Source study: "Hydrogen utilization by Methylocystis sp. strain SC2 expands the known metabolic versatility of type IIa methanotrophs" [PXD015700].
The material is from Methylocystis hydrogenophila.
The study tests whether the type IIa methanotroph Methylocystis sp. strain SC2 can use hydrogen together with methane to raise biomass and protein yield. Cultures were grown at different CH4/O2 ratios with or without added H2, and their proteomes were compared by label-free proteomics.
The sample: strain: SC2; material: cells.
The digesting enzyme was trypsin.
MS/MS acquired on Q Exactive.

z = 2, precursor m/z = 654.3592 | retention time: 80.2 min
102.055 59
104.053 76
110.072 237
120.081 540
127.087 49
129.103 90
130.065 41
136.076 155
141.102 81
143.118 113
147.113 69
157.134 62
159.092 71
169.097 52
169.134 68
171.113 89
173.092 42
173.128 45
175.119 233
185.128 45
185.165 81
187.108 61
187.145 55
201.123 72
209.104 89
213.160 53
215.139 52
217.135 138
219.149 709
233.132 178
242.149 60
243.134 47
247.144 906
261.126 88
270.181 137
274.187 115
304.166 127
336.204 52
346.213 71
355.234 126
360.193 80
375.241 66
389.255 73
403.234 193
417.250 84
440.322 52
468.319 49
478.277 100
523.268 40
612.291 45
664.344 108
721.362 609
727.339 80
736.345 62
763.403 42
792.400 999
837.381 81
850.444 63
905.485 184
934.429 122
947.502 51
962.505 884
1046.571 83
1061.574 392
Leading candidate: VFVGIAGGEFGVR (0.99)
Mass error: +0.4 ppm | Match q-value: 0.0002
Ions assigned: Imm-E = 102.055, Imm-F = 120.081, internal GI-CO = 143.118, internal IA-CO = 157.134, internal GI = 171.113, y1+ = 175.119, internal IA = 185.128, a2+ = 219.149, internal GIA = 242.149, b2+ = 247.144, internal VGI = 270.181, y2+ = 274.187, internal FVG = 304.166, b3+ = 346.213, a4+ = 375.241, b4+ = 403.234, internal FVGI = 417.250, y4+ = 478.277, y6+ = 664.344, y7+ = 721.362, y8+ = 792.400, y9+ = 905.485, y10+ = 962.505, y11+ = 1061.574